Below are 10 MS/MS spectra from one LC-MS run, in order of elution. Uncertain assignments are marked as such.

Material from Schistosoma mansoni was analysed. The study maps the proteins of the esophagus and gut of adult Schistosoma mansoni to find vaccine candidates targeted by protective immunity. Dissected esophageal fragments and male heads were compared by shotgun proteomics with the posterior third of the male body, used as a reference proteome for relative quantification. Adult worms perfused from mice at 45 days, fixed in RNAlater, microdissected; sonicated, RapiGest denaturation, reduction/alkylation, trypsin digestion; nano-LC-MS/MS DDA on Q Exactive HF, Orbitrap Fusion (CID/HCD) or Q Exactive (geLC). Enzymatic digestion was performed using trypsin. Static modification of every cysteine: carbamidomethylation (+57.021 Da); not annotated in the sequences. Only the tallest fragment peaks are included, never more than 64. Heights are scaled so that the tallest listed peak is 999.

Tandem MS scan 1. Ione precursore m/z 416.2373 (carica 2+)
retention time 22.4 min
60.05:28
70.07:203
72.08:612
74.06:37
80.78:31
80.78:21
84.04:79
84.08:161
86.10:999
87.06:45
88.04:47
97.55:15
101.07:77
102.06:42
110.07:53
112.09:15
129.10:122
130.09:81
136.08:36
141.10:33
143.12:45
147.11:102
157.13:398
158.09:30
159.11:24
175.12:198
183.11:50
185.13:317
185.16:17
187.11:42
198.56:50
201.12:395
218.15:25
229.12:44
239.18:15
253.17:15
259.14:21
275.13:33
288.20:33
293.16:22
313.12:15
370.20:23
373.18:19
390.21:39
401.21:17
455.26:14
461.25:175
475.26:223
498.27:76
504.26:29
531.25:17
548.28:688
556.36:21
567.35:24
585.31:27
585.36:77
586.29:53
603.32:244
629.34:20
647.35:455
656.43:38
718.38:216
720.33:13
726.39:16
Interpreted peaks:
y1 +R	175.12
y3 +NT	390.21
y4 +A	461.25
y5 +S	548.28
y6 +V	647.35
y7 +A	718.38
b2 +LA	185.13
y1-NH3	158.09
y2-NH3	259.14
y3-NH3	373.18
y5-NH3	531.25
y6-H2O	629.34
a2	157.13
int VS-CO	159.11
int VS	187.11
imm S	60.05
imm V	72.08
imm T	74.06
imm L/I	86.10
imm N	87.06
imm R-NH3	112.09
Best candidate: LAVSANTR (99%)

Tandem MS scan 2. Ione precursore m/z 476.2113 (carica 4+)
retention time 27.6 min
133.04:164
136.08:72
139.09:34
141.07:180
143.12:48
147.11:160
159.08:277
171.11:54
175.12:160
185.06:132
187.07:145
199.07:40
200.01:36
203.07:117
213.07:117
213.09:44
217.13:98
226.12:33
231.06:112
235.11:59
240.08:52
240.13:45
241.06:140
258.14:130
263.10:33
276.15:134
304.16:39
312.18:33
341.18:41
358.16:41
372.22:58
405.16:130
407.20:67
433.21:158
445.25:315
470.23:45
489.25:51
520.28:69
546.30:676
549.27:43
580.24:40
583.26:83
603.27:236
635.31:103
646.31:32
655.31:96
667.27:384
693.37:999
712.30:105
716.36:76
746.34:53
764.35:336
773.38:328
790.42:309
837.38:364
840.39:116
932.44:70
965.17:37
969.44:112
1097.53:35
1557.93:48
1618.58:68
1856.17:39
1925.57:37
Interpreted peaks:
y1 +K	147.11
y2 +E	276.15
y4 +CF	583.26
y5 +E	712.30
y6 +K	840.39
y7 +E	969.44
y8 +K	1097.53
y8(2+)	549.27
y10(2+) +PD	655.31
b2 +FD	263.10
y2-H2O	258.14
y10-H2O(2+)	646.31
a2	235.11
imm C(cam)	133.04
Best candidate: FDDTNPDKEKECFEK (90%)
Likely co-fragmented peptide: CPFTGNVR, 2+, precursor 475.73. Ions: y1 175.12, b3 405.16, y4 445.25, y5 546.30, y6 693.37, y7 790.42

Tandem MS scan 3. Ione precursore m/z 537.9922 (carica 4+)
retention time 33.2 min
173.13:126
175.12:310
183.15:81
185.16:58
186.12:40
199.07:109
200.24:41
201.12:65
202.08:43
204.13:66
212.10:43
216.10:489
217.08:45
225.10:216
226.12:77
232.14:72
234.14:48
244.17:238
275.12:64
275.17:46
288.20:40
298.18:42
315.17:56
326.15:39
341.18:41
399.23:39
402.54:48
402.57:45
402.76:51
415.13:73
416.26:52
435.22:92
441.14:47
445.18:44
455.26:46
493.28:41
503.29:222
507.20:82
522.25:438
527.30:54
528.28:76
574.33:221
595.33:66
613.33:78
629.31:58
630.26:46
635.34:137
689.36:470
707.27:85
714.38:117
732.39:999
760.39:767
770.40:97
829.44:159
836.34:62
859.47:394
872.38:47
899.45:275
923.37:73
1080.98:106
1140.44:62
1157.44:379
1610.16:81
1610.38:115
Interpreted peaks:
y2 +SK	234.14
y4 +SN	435.22
y5 +S	522.25
y6 +L	635.34
y7 +P	732.39
y8 +P	829.44
b2 +SH	225.10
b3 +T	326.15
b6 +EHD	707.27
b10	1157.44
y7-H2O	714.38
b7-H2O	836.34
b8-H2O	923.37
int PLS	298.18
Best candidate: SHTEHDFSSEYPPLSSNSK (99%)
Likely co-fragmented peptide: TNVADALQSR, 2+, precursor 537.78. Ions: y1 175.12, b2 216.10, b3 315.17, y4 503.29, y5 574.33, y6 689.36, y7 760.39, y8 859.47

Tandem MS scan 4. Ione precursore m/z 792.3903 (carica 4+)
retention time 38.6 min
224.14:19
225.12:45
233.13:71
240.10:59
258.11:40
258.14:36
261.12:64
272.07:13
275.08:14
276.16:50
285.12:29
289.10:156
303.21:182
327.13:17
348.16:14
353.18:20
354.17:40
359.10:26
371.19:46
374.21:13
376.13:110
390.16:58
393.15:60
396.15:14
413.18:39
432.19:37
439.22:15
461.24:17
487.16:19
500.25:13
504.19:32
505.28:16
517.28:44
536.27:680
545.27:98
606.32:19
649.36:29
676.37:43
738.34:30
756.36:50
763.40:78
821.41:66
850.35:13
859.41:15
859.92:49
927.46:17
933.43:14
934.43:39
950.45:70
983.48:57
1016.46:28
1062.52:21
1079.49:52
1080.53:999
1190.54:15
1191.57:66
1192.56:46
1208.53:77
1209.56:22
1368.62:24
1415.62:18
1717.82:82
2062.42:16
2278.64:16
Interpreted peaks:
y2 +KR	303.21
y4 +SD	505.28
y5 +T	606.32
y7 +NT	821.41
y8 +E	950.45
y9 +E	1079.49
y10 +E	1208.53
y15	1717.82
y15(2+)	859.41
b3 +QLE	371.19
y8-NH3	933.43
y10-H2O	1190.54
b2-H2O	224.14
b2-NH3	225.12
b3-H2O	353.18
b3-NH3	354.17
b7-H2O	756.36
b9-H2O	1016.46
Best candidate: QLEQSTSPYLSSKPPTTIEEENTTSDKR (90%)
Likely co-fragmented peptide: TNCQPGYNIPYEK, 2+, precursor 792.36. Ions: y2 276.16, b3 376.13, y3 439.22, b4 504.19, y4 536.27, y5 649.36, y6 763.40, y8 983.48, y9 1080.53, y11 1368.62

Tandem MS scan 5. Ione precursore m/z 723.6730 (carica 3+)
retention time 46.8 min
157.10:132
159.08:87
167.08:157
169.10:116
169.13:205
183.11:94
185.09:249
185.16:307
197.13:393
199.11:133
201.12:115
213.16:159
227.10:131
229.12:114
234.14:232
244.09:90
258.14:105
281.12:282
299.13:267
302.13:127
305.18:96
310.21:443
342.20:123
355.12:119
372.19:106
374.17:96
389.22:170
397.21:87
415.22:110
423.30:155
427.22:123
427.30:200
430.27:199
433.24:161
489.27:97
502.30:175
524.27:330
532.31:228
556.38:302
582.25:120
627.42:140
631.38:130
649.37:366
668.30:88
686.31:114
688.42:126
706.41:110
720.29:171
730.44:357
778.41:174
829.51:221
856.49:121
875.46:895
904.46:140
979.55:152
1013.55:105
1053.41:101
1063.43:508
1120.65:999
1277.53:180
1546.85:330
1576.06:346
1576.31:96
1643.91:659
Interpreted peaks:
y3 +NQK	389.22
y4 +L	502.30
y5 +F	649.37
y6 +E	778.41
y7 +P	875.46
y2-NH3	258.14
y3-NH3	372.19
b5-H2O	582.25
b6-NH3	720.29
b9-NH3	1063.43
b11-NH3	1277.53
int PEF	374.17
Best candidate: QINDEHVEDVDPEFLNQK (90%)
Likely co-fragmented peptide: LDPSNPPSLEPGHVVVVGAASK, 3+, precursor 724.06. Ions: b2 229.12, y2 234.14, y3 305.18, y5 433.24, y6 532.31, y7 631.38, y8 730.44, y9 829.51, y12 1120.65, y16 1546.85, y17 1643.91

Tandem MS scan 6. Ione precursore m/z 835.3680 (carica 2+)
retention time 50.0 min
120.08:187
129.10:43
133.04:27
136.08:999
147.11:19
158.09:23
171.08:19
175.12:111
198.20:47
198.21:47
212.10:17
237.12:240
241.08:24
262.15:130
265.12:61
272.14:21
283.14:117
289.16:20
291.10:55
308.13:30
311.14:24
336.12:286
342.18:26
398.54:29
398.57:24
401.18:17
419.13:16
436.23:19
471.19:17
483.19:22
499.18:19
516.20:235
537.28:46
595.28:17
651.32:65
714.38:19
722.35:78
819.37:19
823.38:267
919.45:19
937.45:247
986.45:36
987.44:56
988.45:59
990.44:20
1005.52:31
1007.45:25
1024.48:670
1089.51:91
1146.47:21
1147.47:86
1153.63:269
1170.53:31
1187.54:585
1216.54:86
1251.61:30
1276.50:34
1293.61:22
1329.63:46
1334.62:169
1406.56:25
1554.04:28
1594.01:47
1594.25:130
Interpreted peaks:
y1 +R	175.12
y2 +N	289.16
y3 +F	436.23
y4 +T	537.28
y5 +N	651.32
y6 +A	722.35
y8 +TN	937.45
y9 +S	1024.48
y10 +Y	1187.54
y11 +F	1334.62
b3 +DGY	336.12
b4 +F	483.19
y1-NH3	158.09
y2-NH3	272.14
y7-NH3	819.37
y9-NH3	1007.45
y10-NH3	1170.53
a3	308.13
int YF-CO	283.14
int YF	311.14
imm F	120.08
imm Y	136.08
Best candidate: DGYFYSTNANTFNR (99%)
Likely co-fragmented peptide: TYEECYPMFADSR, 2+, precursor 834.84. Ions: y2 262.15, b2 265.12, y5 595.28, y7 823.38, y8 986.45, y9 1146.47

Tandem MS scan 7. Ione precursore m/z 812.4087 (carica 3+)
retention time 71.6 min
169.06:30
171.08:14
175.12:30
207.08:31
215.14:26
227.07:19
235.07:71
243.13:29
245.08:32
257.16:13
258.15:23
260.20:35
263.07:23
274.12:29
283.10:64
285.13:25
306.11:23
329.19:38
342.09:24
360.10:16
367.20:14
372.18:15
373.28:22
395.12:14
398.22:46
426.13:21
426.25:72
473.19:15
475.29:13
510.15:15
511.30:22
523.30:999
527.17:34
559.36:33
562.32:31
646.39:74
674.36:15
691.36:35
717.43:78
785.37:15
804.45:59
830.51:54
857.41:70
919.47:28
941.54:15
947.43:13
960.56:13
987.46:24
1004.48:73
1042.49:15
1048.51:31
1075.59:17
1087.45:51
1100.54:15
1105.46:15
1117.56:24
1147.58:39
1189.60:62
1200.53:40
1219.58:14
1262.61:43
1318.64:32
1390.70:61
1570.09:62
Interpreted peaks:
y2 +LK	260.20
y3 +I	373.28
y4 +W	559.36
y5 +S	646.39
y6 +A	717.43
y7 +L	830.51
y10 +DDE	1189.60
y11 +E	1318.64
b8	857.41
b9 +F	1004.48
b10 +I	1117.56
b9-NH3	987.46
b10-NH3	1100.54
int EDD-H2O	342.09
int EDD	360.10
int IEDD	473.19
Best candidate: KIDTNNNGFIEDDELASWILK (99%)
Likely co-fragmented peptide: M(ox)SAEIEELKKDVEDLESSLQK, 3+, precursor 813.07. Ions: b2 235.07, b3 306.11, y4 475.29, y5 562.32, y6 691.36, y7 804.45, y8 919.47, y9 1048.51, y10 1147.58, y11 1262.61, y12 1390.70

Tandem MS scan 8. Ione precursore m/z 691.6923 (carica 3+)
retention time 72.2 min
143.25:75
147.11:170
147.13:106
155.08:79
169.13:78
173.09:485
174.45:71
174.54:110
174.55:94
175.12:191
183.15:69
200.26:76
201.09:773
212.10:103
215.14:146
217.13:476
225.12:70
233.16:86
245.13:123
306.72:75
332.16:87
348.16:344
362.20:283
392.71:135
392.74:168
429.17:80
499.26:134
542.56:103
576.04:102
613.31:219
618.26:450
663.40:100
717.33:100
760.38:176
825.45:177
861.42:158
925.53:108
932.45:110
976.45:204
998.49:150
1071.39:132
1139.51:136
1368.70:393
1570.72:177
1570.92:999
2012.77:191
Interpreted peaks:
y1 +K	147.11
y3 +SQ	362.20
y4 +H	499.26
y7 +NLV	825.45
y12	1368.70
b2 +AE	201.09
b3 +F	348.16
a2	173.09
int PFS	332.16
Best candidate: AEFLPFSEDLVNLVHSQK (90%)
Likely co-fragmented peptide: ELYDTFSFFGR, 2+, precursor 691.32. Ions: y1 175.12, y5 613.31, y6 760.38, y7 861.42, y8 976.45, y9 1139.51

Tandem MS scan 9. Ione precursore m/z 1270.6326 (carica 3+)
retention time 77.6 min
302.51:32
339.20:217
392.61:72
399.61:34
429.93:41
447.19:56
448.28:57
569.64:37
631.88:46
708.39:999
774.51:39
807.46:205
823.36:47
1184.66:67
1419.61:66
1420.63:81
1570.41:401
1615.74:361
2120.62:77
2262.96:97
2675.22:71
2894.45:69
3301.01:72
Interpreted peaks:
y4	448.28
y6 +PY	708.39
y7 +V	807.46
y10 +YTL	1184.66
b4	447.19
b7 +VNY	823.36
b13	1419.61
b15 +PV	1615.74
int PLQ	339.20
Best candidate: SMLDVNYGSLSHDPVPLQLGQDCVYTLVPYSLTK (60%)

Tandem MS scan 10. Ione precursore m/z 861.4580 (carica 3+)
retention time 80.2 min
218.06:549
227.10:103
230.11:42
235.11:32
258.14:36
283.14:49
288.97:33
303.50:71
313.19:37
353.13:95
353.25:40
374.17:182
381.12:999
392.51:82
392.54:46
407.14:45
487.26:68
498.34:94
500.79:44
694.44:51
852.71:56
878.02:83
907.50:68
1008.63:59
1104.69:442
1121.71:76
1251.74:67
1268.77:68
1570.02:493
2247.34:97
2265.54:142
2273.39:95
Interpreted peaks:
y4	498.34
y10	1121.71
y11 +F	1268.77
y15(2+)	878.02
b2 +CG	218.06
b3 +Y	381.12
y6-NH3	694.44
y10-NH3	1104.69
y11-NH3	1251.74
a3	353.13
int PE	227.10
int GAT	230.11
int YA	235.11
int FPE	374.17
int PEFI	487.26
Best candidate: CGYAGATFPEFIFPSLIGRPILR (90%)